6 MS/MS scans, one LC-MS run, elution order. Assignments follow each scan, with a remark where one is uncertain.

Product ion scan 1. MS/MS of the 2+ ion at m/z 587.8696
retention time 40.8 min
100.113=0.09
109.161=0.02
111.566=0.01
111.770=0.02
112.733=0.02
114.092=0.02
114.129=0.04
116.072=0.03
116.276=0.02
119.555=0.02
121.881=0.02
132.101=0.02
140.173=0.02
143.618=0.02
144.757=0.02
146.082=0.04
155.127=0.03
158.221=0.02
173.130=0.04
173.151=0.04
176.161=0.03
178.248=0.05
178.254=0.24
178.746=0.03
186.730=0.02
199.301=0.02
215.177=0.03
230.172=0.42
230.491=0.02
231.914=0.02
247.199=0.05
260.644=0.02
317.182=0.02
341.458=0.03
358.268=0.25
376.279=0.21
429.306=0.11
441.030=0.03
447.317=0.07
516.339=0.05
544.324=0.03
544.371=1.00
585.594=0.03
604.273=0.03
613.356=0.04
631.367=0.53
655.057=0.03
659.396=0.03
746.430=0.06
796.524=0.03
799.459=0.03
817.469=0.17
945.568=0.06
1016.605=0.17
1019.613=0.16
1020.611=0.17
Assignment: K(tmt)ASDPAK(tmt)
Est. probability: 0.85
Other possibilities: (tmt)-KASDPAK(tmt) (0.10)
Formula: C46[13C]8H93N11[15N]2O15
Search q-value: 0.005
Species: Desulfitobacterium hafniense
Annotated peaks under the best match: 376.279: y1, 447.317: y2, 544.371: y3, 659.396: y4, 746.430: y5, 817.469: y6, 429.306: b2, 516.339: b3, 631.367: b4, 799.459: b6, 358.268: y1-H2O, 613.356: b4-H2O, 230.172: intact tag

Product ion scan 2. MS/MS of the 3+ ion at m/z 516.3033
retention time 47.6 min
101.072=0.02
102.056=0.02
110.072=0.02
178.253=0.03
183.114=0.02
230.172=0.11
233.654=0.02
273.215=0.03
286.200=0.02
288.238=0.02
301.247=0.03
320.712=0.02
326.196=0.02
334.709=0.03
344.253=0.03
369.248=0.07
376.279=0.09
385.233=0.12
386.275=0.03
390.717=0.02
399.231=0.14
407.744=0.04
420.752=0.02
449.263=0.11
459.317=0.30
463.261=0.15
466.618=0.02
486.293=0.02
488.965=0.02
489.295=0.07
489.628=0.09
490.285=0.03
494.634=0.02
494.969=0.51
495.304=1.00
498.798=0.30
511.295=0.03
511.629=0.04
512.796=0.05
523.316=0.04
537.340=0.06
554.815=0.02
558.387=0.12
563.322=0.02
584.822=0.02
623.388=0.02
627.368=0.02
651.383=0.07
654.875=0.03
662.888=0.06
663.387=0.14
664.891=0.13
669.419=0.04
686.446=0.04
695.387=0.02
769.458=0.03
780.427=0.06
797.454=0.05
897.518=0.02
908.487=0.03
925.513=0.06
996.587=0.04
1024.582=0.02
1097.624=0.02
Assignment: (tmt)-RPANEQVM(ox)K(tmt)
Est. probability: 0.99
Other possibilities: nothing close
Formula: C60[13C]8H117N17[15N]2O19S
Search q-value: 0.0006
Species: Desulfitobacterium hafniense
Annotated peaks: 376.279: y1, 523.316: y2, 386.275: b1, 334.709: b4²⁺, 797.454: b5, 399.231: b5²⁺, 925.513: b6, 463.261: b6²⁺, 1024.582: b7, 512.796: b7²⁺, 459.317: y2-CH4SO, 558.387: y3-CH4SO, 686.446: y4-CH4SO, 1097.624: y8-CH4SO, 233.654: b2-NH3²⁺, 537.340: b3-NH3, 651.383: b4-NH3, 326.196: b4-NH3²⁺, 780.427: b5-NH3, 390.717: b5-NH3²⁺, 908.487: b6-NH3, 769.458: a5, 897.518: a6, 996.587: a7, 494.969: p-CH4SO³⁺, 101.072: Imm-Q, 102.056: Imm-E, 230.172: intact tag

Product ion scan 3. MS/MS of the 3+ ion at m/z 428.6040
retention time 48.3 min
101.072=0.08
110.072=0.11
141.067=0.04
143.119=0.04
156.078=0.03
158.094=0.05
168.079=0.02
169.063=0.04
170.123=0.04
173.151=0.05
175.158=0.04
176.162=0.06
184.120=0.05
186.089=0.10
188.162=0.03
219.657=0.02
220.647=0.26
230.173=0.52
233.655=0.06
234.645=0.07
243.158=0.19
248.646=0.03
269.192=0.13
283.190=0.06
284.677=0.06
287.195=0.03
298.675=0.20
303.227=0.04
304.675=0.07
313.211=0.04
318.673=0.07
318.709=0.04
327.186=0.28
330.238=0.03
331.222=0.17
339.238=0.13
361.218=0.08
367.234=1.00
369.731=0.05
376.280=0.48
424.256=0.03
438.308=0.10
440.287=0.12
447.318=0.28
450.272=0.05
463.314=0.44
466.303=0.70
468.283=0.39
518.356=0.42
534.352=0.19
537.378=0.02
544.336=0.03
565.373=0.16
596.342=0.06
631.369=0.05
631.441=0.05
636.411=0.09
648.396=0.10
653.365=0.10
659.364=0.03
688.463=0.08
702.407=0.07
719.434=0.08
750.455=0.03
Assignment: (tmt)-HVVANASK(tmt)
Est. probability: 0.99
Other possibilities: nothing close
Formula: C51[13C]8H100N14[15N]2O15
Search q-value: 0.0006
Species: Desulfitobacterium hafniense
Annotated peaks: 376.280: y1, 463.314: y2, 534.352: y3, 648.396: y4, 719.434: y5, 367.234: b1, 184.120: b1²⁺, 466.303: b2, 233.655: b2²⁺, 565.373: b3, 283.190: b3²⁺, 636.411: b4, 318.709: b4²⁺, 750.455: b5, 631.369: y4-NH3, 702.407: y5-NH3, 339.238: a1, 438.308: a2, 537.378: a3, 158.094: internal AN-CO, 186.089: internal AN, 110.072: Imm-H, 230.173: intact tag

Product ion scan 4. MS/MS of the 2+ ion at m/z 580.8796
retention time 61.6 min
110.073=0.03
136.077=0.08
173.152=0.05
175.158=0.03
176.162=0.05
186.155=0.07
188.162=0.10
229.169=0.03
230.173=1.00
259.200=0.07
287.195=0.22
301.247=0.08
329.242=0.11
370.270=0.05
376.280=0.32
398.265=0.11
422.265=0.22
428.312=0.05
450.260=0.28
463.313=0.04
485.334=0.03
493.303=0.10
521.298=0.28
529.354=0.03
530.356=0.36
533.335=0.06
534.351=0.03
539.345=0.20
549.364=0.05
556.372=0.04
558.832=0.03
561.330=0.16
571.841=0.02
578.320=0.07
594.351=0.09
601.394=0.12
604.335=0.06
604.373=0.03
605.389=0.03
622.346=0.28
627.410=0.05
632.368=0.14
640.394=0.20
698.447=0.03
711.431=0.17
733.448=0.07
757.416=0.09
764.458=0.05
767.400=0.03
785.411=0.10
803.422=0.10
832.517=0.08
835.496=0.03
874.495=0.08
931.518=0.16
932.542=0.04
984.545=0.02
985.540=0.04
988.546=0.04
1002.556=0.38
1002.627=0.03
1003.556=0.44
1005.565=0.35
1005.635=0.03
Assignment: (tmt)-VVGAAASK(tmt)
Est. probability: 0.90
Other possibilities: nothing close
Formula: C46[13C]8H95N11[15N]2O14
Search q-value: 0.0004
Species: Desulfitobacterium hafniense
Annotated peaks: 376.280: y1, 463.313: y2, 534.351: y3, 605.389: y4, 733.448: y6, 832.517: y7, 329.242: b1, 428.312: b2, 485.334: b3, 556.372: b4, 627.410: b5, 698.447: b6, 301.247: a1, 230.173: intact tag

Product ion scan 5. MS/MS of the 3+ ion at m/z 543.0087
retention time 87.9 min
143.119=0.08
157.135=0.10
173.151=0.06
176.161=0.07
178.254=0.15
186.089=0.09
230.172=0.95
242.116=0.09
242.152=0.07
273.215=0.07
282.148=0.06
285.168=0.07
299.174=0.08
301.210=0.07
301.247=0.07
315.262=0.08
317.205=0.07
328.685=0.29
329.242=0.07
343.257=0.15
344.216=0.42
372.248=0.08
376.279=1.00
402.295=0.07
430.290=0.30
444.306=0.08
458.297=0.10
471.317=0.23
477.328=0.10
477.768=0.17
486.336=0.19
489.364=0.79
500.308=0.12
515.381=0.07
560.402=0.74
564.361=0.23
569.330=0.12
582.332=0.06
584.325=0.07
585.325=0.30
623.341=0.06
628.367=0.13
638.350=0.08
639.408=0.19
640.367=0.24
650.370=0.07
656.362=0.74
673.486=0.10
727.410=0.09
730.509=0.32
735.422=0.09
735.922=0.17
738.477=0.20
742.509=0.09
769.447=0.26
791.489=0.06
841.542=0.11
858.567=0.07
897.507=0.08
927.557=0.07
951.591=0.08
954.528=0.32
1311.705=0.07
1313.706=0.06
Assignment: (tmt)-NP(ox)QAIQGLALK(tmt)
Est. probability: 0.70
Other possibilities: nothing close
Annotated peaks: 376.279: y1, 489.364: y2, 560.402: y3, 673.486: y4, 730.509: y5, 858.567: y6, 344.216: b1, 585.325: b3, 656.362: b4, 769.447: b5, 897.507: b6, 954.528: b7, 841.542: y6-NH3, 638.350: b4-H2O, 628.367: a4, 186.089: internal QG, 242.116: internal P(ox)Q, 242.152: internal IQ, 299.174: internal IQG, 230.172: intact tag

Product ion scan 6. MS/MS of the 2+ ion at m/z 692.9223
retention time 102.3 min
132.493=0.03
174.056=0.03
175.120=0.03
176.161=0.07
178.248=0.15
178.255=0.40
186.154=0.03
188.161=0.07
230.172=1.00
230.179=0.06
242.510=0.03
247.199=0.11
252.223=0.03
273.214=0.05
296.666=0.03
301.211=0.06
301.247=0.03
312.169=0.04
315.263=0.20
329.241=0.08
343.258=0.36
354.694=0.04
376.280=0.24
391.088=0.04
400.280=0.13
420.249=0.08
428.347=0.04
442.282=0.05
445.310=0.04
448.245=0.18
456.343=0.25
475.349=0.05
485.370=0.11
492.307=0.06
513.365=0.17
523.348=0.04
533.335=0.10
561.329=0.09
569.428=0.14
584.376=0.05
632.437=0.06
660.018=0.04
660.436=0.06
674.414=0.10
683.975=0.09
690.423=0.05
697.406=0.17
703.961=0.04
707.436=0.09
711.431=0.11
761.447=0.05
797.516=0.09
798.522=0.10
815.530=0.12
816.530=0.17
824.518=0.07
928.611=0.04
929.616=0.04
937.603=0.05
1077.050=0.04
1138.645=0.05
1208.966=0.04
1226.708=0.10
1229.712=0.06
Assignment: (tmt)-W(diox)IISTFK(tmt)
Est. probability: 0.90
Other possibilities: nothing close
Formula: C61[13C]8H107N11[15N]2O16
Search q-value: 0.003
Species: Desulfitobacterium hafniense
Annotated peaks: 376.280: y1, 523.348: y2, 711.431: y4, 824.518: y5, 937.603: y6, 448.245: b1, 561.329: b2, 674.414: b3, 761.447: b4, 420.249: a1, 533.335: a2, 230.172: intact tag

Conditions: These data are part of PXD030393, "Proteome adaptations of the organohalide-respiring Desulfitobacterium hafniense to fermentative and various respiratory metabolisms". Organism of origin: Desulfitobacterium hafniense DCB-2. Sample conditions: strain: DCB-2; material: cells; extract: OFF-Gel peptide fraction; fraction: 12. Protease for the digest: trypsin. Mass spectrometer: Orbitrap Fusion Lumos. Fragmentation method: HCD.